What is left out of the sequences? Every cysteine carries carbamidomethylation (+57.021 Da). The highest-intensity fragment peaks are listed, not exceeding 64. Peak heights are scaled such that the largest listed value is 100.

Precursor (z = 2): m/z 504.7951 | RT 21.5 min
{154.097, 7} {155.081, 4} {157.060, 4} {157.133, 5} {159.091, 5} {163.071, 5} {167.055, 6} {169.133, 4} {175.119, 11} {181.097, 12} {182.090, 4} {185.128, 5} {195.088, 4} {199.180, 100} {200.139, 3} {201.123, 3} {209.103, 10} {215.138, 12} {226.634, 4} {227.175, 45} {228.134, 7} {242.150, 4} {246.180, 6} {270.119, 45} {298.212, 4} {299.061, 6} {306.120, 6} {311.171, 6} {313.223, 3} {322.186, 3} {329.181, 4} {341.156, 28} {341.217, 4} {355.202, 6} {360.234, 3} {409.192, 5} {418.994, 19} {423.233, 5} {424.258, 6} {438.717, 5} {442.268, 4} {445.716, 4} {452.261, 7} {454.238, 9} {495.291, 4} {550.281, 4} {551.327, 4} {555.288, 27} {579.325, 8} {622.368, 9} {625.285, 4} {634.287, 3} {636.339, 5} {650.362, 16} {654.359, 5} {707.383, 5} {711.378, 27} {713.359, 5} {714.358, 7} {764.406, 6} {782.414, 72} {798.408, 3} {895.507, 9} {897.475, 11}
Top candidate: LLAGVTIAHGG
Probability correct: 99%
Alternative assignments: nothing close
Modifications: none
Calculated monoisotopic mass: 1007.5764 Da
Matched intensity: 65%
Cleavages seen: 8 of 10
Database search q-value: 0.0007
Order not fixed by the main ion series: H9-G11
Fragment matches:
199.180,a(2)
782.414,y(9)
227.175,b(2)
270.119,y(3)
341.156,y(4)
711.378,y(8)
555.288,y(6)
215.138,internal TI
209.103,internal AH
454.238,y(5)
895.507,y(10)
228.134,internal AGV
764.406,y(9)-H2O
423.233,internal TIAH
654.359,y(7)
157.133,internal LA-CO
185.128,internal LA
636.339,y(7)-H2O
195.088,internal HG
341.217,internal LAGV
242.150,internal LAG
329.181,internal AGVT
298.212,b(3)
322.186,internal IAH
201.123,internal VT

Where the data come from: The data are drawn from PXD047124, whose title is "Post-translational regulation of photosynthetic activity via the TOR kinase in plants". This one is from Nicotiana benthamiana. Sample conditions: material: leaf; treatment: vehicle (DMSO). Enzyme used for proteolysis: trypsin. MS2 spectra: HCD, acquired on Q Exactive.